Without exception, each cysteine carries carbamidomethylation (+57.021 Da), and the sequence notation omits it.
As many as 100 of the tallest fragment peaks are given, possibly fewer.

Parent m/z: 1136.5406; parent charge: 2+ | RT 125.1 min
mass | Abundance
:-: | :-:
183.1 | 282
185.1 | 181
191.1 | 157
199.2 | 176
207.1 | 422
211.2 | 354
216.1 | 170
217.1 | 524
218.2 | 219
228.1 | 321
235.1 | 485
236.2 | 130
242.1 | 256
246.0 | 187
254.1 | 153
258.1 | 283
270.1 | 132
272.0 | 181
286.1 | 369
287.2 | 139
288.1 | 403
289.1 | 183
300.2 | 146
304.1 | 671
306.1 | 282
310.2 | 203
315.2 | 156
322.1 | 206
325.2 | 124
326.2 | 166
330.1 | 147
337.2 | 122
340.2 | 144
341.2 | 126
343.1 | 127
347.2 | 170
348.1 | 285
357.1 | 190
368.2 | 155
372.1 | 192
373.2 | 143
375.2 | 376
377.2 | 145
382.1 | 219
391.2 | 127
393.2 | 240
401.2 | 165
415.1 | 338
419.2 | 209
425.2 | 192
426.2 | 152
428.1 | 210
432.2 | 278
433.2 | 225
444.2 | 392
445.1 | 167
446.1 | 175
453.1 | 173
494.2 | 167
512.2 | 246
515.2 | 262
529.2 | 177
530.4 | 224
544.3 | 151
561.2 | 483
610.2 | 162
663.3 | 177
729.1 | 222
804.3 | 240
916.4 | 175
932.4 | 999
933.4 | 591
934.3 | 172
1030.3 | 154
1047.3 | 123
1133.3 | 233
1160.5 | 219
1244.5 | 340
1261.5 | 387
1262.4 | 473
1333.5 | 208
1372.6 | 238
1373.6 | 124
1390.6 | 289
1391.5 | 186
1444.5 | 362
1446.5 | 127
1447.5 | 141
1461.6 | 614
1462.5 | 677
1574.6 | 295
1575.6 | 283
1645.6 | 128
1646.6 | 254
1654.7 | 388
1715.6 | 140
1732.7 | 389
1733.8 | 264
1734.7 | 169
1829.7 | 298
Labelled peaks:
| m/z | ion |
|---|---|
| 207.1 | a2 |
| 235.1 | b2 |
| 304.1 | b3-H2O |
| 322.1 | b3 |
| 375.2 | b4-H2O |
| 393.2 | b4 |
| 415.1 | y3-NH3 |
| 432.2 | y3 |
| 512.2 | a5 |
| 561.2 | y4 |
| 932.4 | y7 |
| 933.4 | y7 iso1 |
| 1030.3 | y8-NH3 |
| 1047.3 | y8 |
| 1160.5 | y9 |
| 1244.5 | y10-NH3 |
| 1261.5 | y10 |
| 1372.6 | y11-H2O |
| 1390.6 | y11 |
| 1391.5 | y11 iso1 |
| 1444.5 | y12-NH3 |
| 1461.6 | y12 |
| 1462.5 | y12 iso1 |
| 1574.6 | y13 |
| 1575.6 | y13 iso1 |
| 1645.6 | y14 |
| 1732.7 | y15 |
| 1733.8 | y15 iso1 |
Peptide candidates:
  FSSAFSALAETLDNQEEREK (near certain, 99%)
Error: +0.5 ppm
Bond coverage: 14 of 19
Species: Escherichia coli

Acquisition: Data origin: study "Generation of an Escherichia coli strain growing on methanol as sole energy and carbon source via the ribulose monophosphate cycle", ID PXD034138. In terms of species, the sample is from Escherichia coli. Experimental condition: material: cells. The proteins were cleaved with trypsin. MS used: Orbitrap Fusion Lumos. MS2 resolution: low (0.5 m/z tolerance).